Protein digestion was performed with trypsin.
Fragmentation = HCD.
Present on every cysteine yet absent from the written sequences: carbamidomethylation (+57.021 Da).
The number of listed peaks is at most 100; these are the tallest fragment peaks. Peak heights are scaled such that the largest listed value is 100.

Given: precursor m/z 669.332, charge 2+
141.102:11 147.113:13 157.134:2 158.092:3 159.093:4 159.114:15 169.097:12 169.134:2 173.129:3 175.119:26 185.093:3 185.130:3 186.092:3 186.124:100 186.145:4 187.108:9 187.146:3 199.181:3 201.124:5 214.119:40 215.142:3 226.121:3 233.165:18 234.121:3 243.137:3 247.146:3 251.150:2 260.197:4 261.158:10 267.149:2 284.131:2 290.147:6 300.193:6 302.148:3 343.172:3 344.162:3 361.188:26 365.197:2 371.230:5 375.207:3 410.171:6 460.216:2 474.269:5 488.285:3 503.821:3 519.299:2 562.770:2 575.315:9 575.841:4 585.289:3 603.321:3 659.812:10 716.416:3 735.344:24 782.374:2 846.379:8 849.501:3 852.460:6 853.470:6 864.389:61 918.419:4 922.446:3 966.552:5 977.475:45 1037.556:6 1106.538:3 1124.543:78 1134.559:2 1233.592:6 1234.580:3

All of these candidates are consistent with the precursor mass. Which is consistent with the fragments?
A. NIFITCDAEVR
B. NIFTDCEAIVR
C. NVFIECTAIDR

Final answer: C, NVFIECTAIDR.

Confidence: 99%
What each peak is: 157.134 int. AI-CO, 158.092 y_1-NH3, 175.119 y_1, 185.130 int. AI, 186.124 a_2, 214.119 b_2, 233.165 int. FI-CO, 243.137 int. IE, 247.146 int. VF, 261.158 int. FI, 290.147 y_2, 344.162 b_3-NH3, 361.188 b_3, 474.269 b_4, 562.770 y_9^2+, 575.315 y_5, 603.321 b_5, 735.344 y_6, 846.379 b_7-H2O, 864.389 b_7, 977.475 y_8, 1106.538 y_9-H2O, 1124.543 y_9